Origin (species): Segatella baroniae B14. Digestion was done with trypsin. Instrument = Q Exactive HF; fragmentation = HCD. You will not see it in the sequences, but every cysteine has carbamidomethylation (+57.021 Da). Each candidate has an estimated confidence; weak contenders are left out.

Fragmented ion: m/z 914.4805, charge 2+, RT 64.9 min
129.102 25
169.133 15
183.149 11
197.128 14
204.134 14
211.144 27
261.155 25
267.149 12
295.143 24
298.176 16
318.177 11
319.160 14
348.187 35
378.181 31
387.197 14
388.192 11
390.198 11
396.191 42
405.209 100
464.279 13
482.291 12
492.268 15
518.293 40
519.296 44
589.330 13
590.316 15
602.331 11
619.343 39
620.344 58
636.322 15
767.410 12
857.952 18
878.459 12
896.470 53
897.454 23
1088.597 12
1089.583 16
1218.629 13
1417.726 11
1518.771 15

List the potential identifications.
IPVTAQEGDITLSLAN[Deamidated]GK (good)

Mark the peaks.
129.102 -> y1-18; 183.149 -> a2; 204.134 -> y2; 211.144 -> b2; 298.176 -> internal PVT; 319.160 -> y3; 390.198 -> y4; 464.279 -> b5-18; 482.291 -> b5; 590.316 -> y6; 857.952 -> y17(2+); 1089.583 -> y11; 1218.629 -> y12; 1417.726 -> y14; 1518.771 -> y15

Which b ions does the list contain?
b2 and b5.

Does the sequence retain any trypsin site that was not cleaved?
No missed cleavages.

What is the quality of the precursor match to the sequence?
The m/z should be 914.4886 in theory, so the error is -8.8 ppm.